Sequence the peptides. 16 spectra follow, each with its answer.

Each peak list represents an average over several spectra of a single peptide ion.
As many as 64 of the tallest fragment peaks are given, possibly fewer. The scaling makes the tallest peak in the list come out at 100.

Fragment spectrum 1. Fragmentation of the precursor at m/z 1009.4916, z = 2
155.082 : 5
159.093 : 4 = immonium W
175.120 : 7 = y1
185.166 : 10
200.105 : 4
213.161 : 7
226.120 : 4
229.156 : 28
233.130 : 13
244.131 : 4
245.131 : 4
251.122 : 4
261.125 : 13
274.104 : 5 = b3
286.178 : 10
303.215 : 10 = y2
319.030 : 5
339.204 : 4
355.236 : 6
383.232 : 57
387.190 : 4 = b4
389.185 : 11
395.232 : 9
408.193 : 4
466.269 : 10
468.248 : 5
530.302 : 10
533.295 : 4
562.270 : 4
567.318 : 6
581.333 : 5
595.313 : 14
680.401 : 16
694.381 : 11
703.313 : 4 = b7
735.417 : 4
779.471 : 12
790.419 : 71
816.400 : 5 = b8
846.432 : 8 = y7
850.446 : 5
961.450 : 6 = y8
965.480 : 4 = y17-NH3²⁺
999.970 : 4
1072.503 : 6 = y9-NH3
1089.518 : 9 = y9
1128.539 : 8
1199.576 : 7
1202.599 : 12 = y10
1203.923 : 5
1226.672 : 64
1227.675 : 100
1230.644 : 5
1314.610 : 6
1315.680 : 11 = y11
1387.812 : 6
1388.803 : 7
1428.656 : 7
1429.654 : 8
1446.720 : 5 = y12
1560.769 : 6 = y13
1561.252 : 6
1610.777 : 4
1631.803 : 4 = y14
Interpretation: ASDLANMLLQDAGWNDKR (confident)
Species: Escherichia coli

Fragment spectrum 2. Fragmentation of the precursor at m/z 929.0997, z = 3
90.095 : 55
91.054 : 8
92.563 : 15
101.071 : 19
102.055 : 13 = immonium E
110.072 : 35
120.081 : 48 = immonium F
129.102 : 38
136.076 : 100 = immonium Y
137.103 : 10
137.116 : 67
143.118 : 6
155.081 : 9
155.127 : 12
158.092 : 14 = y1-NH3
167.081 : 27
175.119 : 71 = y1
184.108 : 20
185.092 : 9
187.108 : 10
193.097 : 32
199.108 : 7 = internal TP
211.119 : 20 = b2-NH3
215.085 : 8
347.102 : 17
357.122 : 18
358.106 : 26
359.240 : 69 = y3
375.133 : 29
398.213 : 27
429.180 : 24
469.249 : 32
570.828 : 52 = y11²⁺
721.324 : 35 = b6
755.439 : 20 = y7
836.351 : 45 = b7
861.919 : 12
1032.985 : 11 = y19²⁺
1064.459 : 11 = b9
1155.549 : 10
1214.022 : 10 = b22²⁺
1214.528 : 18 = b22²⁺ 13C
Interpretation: ARNYTDDVEFSCEDAGRTPIADLAR (fairly confident)
Species: Escherichia coli

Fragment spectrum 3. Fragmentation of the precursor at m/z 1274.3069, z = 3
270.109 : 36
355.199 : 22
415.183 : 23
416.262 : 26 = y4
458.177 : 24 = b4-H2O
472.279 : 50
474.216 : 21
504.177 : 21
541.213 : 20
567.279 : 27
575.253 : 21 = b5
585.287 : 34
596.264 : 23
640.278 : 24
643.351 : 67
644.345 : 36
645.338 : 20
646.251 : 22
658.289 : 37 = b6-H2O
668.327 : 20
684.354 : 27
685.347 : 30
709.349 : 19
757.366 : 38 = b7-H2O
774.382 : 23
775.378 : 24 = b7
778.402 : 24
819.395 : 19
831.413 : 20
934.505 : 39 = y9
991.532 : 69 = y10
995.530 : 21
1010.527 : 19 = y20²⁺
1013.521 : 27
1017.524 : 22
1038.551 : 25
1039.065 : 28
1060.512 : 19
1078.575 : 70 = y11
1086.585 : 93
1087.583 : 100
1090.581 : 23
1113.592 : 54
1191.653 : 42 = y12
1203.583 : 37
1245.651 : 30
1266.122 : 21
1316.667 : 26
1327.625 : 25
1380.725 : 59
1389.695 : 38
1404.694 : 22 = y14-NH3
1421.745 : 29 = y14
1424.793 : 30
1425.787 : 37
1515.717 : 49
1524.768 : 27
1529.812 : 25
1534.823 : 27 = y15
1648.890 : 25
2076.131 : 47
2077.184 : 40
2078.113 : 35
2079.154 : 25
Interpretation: C[Carbamidomethyl]DTVVTVPNNFTLPENSEGVILTEISGGQYAVAVAR (fairly confident)

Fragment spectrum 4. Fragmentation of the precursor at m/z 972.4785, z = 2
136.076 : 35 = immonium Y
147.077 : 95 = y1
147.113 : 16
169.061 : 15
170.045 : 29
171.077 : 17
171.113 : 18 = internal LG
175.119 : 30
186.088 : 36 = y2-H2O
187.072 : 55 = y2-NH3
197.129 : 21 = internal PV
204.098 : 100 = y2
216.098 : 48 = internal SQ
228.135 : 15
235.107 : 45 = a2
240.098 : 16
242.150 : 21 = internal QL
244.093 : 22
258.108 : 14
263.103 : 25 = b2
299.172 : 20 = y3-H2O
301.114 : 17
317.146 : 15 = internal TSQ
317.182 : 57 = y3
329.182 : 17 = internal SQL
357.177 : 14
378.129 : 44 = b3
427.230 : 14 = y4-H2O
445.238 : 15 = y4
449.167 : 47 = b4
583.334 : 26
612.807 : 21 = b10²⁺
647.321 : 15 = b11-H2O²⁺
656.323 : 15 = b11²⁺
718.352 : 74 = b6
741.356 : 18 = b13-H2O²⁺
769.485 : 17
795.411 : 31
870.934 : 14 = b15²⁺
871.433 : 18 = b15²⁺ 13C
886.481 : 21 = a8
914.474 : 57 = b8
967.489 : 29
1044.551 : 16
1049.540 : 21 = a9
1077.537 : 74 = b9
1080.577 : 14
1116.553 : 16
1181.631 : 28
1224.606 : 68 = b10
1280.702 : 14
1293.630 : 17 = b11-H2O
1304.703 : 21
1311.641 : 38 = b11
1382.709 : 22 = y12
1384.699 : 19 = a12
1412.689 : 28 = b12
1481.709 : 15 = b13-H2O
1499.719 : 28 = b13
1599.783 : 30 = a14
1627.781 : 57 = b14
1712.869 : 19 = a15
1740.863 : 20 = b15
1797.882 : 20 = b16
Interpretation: DFDAIRPVYFSTSQLGQ (confident)

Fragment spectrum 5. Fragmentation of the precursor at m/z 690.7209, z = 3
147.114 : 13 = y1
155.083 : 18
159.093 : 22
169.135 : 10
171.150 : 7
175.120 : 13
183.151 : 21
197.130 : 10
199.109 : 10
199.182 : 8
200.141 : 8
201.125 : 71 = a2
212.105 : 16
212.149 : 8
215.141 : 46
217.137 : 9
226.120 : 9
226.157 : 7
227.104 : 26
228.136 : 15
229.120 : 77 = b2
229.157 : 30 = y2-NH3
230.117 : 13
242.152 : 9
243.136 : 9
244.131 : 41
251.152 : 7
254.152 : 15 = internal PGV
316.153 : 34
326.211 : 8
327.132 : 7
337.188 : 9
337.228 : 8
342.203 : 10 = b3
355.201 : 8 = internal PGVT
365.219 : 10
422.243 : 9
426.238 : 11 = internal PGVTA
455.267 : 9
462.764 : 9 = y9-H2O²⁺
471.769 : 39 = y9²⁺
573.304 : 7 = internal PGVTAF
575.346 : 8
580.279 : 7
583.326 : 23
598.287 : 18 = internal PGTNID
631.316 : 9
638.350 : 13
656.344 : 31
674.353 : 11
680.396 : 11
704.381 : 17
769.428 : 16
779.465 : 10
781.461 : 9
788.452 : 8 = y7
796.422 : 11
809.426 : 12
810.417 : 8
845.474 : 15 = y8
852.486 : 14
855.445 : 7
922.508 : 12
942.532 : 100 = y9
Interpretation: DLLPGVTAFTIPGTNIDVVK (fairly confident)

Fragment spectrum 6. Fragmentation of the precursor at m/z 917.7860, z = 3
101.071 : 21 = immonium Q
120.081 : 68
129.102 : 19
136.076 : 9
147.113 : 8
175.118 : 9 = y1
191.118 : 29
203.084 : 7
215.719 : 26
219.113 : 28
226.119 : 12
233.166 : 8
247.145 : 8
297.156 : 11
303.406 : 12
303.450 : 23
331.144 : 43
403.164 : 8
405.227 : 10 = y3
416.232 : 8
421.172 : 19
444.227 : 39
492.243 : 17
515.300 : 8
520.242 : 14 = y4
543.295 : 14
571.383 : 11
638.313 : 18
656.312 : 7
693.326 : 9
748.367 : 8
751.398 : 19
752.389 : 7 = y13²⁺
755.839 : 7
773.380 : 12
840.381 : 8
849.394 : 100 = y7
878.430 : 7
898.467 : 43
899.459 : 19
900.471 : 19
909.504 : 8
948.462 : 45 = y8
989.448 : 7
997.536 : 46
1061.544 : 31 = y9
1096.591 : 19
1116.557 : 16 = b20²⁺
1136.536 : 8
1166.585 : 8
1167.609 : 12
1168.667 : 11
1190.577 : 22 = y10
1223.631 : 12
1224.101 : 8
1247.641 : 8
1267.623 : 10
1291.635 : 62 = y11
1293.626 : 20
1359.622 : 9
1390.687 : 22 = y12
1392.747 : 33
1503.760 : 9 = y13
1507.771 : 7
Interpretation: APTEM[Oxidation]EVKM[Oxidation]AQLVTELVPTMDMVR (fairly confident)
Species: Escherichia coli

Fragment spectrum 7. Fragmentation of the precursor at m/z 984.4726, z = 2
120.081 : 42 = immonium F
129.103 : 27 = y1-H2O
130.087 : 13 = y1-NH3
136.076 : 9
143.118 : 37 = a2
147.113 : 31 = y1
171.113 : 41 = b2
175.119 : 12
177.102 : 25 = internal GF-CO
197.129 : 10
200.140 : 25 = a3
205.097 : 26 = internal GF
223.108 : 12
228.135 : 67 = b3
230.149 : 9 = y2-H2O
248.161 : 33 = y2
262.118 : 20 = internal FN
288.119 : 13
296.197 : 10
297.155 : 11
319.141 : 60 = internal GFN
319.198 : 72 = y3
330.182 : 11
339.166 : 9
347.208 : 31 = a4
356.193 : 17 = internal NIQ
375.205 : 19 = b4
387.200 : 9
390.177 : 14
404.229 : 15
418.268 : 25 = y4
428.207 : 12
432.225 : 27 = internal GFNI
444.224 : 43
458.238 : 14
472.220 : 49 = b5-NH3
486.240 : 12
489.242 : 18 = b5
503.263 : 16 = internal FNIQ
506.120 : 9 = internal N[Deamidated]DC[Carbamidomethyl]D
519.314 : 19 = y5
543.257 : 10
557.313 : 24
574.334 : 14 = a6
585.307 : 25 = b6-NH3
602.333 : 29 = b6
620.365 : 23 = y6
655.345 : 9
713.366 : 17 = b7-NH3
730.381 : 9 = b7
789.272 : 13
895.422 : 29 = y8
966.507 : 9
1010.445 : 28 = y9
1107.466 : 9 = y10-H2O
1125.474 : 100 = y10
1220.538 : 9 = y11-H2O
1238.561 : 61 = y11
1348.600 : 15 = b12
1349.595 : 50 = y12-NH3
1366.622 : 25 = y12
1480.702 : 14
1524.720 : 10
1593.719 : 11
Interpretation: AVGFNIQLN[Deamidated]DC[Carbamidomethyl]DTTVATK (confident)

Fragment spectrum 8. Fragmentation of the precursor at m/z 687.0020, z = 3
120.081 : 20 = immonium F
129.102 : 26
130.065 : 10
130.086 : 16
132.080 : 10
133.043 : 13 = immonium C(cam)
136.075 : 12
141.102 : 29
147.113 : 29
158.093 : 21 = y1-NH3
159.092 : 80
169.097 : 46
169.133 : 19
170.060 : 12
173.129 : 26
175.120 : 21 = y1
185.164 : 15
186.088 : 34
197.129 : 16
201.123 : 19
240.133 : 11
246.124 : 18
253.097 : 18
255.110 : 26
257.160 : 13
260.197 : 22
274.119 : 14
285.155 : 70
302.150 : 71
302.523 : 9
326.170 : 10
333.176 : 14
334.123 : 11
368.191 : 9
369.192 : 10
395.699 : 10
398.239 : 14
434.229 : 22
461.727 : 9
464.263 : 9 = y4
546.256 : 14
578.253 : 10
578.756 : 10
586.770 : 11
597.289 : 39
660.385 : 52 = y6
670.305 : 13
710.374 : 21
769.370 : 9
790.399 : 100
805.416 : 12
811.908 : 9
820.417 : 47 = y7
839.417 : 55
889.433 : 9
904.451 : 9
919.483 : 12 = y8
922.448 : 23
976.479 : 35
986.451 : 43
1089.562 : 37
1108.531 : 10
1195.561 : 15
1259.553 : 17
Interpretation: ATDPNGIVENEVC[Carbamidomethyl]PVFAAR (fairly confident)

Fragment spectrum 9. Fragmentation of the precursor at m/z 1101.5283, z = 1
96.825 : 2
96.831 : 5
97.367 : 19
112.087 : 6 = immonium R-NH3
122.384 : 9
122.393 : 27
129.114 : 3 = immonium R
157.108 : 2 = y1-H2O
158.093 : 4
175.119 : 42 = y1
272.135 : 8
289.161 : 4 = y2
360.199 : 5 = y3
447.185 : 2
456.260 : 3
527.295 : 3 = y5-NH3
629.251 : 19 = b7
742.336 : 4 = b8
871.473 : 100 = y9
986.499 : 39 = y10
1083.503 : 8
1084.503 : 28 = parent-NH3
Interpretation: DDAAGQAIANR (confident)
Species: Escherichia coli

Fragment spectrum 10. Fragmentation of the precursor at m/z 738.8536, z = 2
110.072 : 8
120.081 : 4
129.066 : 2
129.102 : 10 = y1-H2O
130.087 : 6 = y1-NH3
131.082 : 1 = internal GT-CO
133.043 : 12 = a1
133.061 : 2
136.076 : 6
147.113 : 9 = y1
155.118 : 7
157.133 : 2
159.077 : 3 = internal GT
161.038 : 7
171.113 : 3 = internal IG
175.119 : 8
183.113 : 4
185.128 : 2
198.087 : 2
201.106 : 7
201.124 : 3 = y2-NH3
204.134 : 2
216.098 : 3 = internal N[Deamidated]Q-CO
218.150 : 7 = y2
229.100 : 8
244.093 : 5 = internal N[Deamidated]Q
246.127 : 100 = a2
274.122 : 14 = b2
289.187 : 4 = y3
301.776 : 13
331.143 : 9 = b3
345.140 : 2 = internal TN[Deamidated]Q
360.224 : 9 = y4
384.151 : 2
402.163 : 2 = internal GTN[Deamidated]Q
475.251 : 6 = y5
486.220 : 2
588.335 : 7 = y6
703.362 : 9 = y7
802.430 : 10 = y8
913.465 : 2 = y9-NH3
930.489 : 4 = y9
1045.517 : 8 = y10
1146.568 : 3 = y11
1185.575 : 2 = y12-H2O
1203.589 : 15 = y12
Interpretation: C[Carbamidomethyl]IGTN[Deamidated]QVDLDAAAK (confident)
Species: Escherichia coli

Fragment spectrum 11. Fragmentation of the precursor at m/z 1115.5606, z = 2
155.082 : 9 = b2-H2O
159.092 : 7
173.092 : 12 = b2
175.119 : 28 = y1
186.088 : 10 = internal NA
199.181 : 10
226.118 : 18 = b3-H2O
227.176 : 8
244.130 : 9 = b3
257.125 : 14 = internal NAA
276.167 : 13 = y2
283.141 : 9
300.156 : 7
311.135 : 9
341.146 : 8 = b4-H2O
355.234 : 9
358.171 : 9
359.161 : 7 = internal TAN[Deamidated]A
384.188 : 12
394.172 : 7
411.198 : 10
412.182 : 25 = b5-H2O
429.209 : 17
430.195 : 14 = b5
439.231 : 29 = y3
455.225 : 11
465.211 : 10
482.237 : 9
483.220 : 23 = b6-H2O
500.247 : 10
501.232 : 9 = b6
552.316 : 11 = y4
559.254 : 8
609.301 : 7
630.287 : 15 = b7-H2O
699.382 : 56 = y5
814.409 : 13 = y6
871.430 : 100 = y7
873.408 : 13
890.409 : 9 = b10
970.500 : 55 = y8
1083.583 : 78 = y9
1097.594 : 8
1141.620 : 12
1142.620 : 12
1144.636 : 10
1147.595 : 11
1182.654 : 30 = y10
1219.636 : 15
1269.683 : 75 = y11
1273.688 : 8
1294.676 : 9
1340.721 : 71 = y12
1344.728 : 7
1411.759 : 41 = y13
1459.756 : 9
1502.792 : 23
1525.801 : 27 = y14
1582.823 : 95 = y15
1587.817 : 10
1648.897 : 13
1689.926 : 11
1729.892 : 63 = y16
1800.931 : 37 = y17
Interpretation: ATAN[Deamidated]AAFGNAASVLVGDFIYTR (confident)
Species: Escherichia coli

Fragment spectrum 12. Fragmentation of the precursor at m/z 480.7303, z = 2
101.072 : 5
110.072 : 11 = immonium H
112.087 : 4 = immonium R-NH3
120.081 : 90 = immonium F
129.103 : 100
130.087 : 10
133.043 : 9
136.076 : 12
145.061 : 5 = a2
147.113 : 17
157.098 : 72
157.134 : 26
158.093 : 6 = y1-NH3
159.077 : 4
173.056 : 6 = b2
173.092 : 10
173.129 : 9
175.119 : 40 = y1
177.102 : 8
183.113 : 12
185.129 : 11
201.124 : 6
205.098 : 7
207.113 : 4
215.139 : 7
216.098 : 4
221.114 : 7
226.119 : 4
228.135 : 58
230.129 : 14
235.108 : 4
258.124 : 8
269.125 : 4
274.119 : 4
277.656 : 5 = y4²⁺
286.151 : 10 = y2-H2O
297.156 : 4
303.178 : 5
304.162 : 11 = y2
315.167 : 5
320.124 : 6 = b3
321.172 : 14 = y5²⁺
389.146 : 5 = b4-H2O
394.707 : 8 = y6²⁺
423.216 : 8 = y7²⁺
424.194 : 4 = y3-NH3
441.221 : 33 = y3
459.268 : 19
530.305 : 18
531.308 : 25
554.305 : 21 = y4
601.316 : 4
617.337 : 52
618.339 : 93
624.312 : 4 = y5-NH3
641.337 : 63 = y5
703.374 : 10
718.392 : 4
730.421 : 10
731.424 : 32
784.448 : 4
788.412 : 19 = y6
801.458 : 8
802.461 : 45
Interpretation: DGFSLHER (confident)

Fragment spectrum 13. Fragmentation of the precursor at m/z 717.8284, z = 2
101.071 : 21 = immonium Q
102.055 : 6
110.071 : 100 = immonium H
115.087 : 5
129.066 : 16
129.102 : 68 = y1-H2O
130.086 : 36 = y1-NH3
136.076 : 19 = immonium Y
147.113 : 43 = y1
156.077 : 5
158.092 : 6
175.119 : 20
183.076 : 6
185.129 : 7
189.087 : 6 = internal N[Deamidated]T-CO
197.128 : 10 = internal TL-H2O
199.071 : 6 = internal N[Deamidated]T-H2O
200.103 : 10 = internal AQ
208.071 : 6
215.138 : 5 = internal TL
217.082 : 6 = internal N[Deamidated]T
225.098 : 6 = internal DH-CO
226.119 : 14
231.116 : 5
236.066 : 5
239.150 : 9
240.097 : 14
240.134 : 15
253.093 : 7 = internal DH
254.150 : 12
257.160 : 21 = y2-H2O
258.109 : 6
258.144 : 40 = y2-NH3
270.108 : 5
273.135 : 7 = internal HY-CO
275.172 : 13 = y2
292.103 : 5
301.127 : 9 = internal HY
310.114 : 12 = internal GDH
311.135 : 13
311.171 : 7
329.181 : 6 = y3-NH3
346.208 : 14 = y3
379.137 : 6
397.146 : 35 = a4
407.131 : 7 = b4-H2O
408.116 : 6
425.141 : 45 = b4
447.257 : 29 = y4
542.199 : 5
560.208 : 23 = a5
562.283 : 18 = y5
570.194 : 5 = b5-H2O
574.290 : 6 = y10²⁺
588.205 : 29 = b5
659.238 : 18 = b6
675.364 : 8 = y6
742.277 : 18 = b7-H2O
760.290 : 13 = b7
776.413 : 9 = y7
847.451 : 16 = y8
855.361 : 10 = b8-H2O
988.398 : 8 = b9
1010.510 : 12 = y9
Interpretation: DGDHYATLN[Deamidated]TAQK (confident)
Species: Escherichia coli

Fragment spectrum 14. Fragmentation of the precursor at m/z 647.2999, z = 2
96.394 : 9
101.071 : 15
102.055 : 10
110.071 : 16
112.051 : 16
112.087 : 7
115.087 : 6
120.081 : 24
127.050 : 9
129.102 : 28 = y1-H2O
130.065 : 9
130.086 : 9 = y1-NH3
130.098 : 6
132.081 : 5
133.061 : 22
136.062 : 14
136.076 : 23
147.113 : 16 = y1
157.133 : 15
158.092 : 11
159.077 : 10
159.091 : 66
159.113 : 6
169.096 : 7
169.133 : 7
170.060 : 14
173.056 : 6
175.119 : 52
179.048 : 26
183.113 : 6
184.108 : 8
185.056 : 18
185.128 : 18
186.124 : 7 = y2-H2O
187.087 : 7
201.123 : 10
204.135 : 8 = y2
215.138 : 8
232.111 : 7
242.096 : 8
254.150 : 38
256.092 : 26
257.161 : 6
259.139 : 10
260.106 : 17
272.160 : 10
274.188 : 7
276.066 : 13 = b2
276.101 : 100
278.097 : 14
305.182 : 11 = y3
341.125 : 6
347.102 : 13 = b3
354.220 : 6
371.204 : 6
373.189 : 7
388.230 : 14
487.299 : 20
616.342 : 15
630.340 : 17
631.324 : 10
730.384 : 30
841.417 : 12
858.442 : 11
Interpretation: DC[Carbamidomethyl]AAAMGVNVTGK (fairly confident)
Species: Escherichia coli

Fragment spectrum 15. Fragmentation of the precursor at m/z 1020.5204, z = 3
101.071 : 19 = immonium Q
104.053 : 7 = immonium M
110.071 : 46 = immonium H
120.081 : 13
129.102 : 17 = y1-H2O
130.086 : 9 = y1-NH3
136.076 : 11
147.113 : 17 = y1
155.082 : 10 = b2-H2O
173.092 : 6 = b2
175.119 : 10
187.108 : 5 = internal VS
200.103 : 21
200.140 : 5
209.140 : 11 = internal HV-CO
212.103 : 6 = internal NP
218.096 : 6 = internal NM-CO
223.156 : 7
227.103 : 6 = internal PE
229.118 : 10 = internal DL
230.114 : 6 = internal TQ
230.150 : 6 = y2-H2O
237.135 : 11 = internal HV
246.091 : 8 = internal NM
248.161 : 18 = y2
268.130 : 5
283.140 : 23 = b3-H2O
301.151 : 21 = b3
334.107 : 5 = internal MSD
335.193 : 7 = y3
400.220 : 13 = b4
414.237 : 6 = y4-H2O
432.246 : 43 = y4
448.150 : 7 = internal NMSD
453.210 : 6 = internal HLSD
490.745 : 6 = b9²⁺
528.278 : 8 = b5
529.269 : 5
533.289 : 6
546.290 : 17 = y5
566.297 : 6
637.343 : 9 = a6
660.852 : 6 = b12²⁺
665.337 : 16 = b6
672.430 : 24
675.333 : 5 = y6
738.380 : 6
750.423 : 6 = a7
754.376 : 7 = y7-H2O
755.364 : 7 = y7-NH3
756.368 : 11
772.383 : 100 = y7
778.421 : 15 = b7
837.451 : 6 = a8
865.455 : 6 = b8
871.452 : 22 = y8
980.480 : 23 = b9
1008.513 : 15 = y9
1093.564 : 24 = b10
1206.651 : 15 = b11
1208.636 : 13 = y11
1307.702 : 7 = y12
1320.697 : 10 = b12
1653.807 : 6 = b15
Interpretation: ATQVQHLSDLLNMSDVVSLHVPENPSTK (confident)
Species: Escherichia coli

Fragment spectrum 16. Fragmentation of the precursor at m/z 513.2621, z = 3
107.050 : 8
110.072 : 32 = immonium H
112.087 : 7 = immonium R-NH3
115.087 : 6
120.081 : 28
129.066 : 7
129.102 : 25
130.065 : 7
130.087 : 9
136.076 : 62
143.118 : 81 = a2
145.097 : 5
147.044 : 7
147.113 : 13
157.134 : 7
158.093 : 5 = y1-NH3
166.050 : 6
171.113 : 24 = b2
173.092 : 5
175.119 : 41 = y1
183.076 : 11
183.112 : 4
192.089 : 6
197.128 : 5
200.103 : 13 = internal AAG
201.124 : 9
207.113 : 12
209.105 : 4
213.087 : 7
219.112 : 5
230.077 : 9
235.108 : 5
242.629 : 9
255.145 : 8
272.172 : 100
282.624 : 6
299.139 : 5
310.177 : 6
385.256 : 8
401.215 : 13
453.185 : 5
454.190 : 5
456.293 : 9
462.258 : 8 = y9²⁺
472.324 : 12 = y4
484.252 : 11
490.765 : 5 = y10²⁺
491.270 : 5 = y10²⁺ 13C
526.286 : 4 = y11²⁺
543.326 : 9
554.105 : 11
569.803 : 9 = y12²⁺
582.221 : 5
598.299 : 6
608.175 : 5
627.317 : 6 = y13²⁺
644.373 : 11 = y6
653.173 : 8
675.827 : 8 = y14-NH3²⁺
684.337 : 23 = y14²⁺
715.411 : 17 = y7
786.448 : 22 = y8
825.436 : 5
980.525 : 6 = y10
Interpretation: AVNDSAGHAAGDALLR (confident)
Species: Escherichia coli

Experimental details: Organism(s): Escherichia coli. MS2 fragmentation method: HCD.